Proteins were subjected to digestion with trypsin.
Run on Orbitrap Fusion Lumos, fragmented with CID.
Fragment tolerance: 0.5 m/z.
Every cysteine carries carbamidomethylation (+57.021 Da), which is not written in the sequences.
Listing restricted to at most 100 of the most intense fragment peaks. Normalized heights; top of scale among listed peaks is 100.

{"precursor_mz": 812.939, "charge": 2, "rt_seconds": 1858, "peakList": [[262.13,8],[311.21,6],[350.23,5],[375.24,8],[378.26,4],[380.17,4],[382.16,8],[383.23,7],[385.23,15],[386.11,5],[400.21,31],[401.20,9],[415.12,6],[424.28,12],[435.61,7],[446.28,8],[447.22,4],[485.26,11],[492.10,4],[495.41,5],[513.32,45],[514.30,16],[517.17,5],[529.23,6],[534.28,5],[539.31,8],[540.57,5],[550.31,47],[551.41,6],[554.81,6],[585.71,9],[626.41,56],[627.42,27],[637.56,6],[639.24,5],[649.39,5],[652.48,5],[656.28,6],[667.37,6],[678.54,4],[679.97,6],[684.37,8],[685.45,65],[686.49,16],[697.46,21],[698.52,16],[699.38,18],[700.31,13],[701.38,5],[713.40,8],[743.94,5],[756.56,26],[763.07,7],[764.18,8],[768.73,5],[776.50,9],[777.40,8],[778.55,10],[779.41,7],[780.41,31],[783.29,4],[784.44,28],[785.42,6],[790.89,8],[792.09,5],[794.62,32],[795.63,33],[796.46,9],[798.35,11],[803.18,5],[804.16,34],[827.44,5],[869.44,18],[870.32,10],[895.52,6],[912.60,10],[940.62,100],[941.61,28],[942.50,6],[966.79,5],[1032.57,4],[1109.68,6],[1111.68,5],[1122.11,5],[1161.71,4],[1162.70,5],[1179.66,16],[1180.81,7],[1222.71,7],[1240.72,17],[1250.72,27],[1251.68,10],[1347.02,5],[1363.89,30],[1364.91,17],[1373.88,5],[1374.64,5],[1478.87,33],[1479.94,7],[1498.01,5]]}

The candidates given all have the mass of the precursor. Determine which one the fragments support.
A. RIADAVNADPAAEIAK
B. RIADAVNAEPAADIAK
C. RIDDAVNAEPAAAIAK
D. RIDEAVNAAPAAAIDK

Answer: D

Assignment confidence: very high
Peak annotations:
| m/z | ion |
|---|---|
| 262.13 | y2 |
| 375.24 | y3 |
| 446.28 | y4 |
| 685.45 | y7 |
| 756.56 | y8 |
| 941.61 | y10 |
| 1111.68 | y12 |
| 1240.72 | y13 |
| 678.54 | y14^2+ |
| 385.23 | b3 |
| 514.30 | b4 |
| 684.37 | b6 |
| 798.35 | b7 |
| 869.44 | b8 |
| 940.62 | b9 |
| 1179.66 | b12 |
| 1250.72 | b13 |
| 1363.89 | b14 |
| 1478.87 | b15 |
| 780.41 | b7-H2O |
| 1161.71 | b12-H2O |
| 1162.70 | b12-NH3 |
| 912.60 | a9 |
| 804.16 | parent-H2O^2+ |
| 386.11 | b3 M+1 |
| 686.49 | y7 M+1 |
| 870.32 | b8 M+1 |
| 942.50 | y10 M+1 |
| 1180.81 | b12 M+1 |
| 1251.68 | b13 M+1 |
| 1364.91 | b14 M+1 |
| 1479.94 | b15 M+1 |